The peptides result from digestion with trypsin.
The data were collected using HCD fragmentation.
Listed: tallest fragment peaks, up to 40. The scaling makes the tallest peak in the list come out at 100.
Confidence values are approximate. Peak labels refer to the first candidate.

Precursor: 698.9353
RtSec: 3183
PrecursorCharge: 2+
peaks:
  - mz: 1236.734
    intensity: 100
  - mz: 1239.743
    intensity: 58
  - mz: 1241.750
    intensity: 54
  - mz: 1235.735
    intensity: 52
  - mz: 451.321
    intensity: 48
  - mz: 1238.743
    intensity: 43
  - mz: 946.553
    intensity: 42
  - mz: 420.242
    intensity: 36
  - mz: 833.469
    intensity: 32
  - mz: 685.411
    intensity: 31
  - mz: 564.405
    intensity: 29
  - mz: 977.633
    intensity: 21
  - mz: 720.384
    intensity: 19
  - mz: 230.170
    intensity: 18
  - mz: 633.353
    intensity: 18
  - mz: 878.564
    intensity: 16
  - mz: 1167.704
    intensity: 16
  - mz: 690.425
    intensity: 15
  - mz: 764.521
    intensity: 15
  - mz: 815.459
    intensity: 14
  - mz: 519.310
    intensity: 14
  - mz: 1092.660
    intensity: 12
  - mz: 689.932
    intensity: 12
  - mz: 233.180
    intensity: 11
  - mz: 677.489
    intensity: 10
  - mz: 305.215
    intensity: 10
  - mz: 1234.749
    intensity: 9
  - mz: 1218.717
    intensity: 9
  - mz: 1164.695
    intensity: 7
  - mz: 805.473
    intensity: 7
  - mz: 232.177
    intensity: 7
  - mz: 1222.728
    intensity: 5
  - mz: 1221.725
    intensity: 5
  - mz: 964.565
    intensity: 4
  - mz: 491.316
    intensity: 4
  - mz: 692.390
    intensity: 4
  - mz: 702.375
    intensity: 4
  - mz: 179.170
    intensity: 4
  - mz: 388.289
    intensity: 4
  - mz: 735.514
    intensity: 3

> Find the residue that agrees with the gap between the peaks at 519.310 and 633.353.
Here the gap is 114.043, a match for asparagine (N) with its residue mass of 114.043.

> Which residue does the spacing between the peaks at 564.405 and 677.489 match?
The peaks are 113.084 apart, matching leucine or isoleucine (L/I) with residue mass 113.084.

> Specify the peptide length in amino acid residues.
Residue count: 7.

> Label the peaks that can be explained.
intact tag at 305.215, b1+ at 420.242, y1+ at 451.321, a2+ at 491.316, b2+ at 519.310, y2+ at 564.405, b3+ at 633.353, y3+ at 677.489, prec-H2O++ at 689.932, prec-NH3++ at 690.425, a4+ at 692.390, b4-H2O+ at 702.375, b4+ at 720.384, y4+ at 764.521, a5+ at 805.473, b5-H2O+ at 815.459, b5+ at 833.469, y5+ at 878.564, b6+ at 946.553, y6+ at 977.633

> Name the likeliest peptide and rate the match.
[+304.2071]-DVNSLLK[+304.2071]
Assignment confidence: secure, 99%
Alternatives: -

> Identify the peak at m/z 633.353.
The identity of the m/z 633.353 peak is b3+: the first 3 residues (DVN), charge 1+.

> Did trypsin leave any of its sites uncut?
The peptide contains none.

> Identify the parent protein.
NADH dehydrogenase [ubiquinone] 1 alpha subcomplex assembly factor 4 (Ndufaf4, Q9D1H6), residues 146 to 152.